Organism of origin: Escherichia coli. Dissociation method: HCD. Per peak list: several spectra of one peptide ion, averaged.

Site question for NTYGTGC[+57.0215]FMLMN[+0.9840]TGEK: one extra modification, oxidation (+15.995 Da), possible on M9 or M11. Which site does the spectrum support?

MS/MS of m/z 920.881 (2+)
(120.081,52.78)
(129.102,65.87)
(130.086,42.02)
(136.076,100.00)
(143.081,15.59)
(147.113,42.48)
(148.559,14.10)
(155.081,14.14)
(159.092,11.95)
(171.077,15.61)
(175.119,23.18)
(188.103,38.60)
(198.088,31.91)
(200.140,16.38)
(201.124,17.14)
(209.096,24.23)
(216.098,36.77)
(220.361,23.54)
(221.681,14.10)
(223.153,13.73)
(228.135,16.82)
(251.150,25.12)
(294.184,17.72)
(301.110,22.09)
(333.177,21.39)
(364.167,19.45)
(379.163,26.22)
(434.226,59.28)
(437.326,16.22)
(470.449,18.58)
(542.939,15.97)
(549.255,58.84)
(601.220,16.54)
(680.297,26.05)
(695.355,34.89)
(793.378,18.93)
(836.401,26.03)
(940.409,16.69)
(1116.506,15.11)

The modification is placed on M9, which gives NTYGTGC[+57.0215]FM[+15.9949]LMN[+0.9840]TGEK. y6 at 680.297 and y7 at 793.378 will fit M9 but will not fit M11.

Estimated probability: 0.99
Fragment assignments: imm F 120.081 | y1-H2O 129.102 | y1-NH3 130.086 | imm Y 136.076 | y1 147.113 | a2 188.103 | b2-H2O 198.088 | b2 216.098 | y3 333.177 | b3 379.163 | y4 434.226 | y5 549.255 | y6 680.297 | y7 793.378 | y8 940.409